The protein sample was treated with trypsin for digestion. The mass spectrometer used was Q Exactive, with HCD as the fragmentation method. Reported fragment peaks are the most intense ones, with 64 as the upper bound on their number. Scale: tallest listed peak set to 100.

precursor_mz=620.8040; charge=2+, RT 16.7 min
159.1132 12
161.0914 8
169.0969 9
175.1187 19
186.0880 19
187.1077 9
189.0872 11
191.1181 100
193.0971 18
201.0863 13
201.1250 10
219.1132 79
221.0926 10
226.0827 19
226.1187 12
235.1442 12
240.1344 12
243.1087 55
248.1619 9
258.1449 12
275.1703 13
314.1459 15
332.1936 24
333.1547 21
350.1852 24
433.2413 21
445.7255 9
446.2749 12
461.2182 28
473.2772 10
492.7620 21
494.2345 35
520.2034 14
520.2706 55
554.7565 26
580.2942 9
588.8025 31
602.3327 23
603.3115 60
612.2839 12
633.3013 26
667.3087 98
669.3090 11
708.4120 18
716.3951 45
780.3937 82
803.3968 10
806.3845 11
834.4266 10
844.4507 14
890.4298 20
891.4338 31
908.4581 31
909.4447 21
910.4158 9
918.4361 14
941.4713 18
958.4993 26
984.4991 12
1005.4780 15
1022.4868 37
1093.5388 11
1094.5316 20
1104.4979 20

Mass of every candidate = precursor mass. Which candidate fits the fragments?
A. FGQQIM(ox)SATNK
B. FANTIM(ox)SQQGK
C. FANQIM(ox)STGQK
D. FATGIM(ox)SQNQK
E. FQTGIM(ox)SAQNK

C, peptide FANQIM(ox)STGQK. Per candidate, the matched b and y ions number 8 for A, 6 for B, 12 for C, 5 for D and 1 for E.

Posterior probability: 99%
Peak labels: 275.1703 -> y2; 332.1936 -> y3; 433.2413 -> y4; 520.2706 -> y5; 667.3087 -> y6; 780.3937 -> y7; 908.4581 -> y8; 1022.4868 -> y9; 1093.5388 -> y10; 219.1132 -> b2; 333.1547 -> b3; 461.2182 -> b4; 258.1449 -> y2-NH3; 603.3115 -> y6-CH4SO; 716.3951 -> y7-CH4SO; 844.4507 -> y8-CH4SO; 890.4298 -> y8-H2O; 891.4338 -> y8-NH3; 445.7255 -> y8-H2O++; 958.4993 -> y9-CH4SO; 1005.4780 -> y9-NH3; 191.1181 -> a2; 588.8025 -> precursor-CH4SO++; 612.2839 -> precursor-NH3++; 161.0914 -> internal-ST-CO; 186.0880 -> internal-AN; 189.0872 -> internal-ST; 243.1087 -> internal-NQ; 314.1459 -> internal-ANQ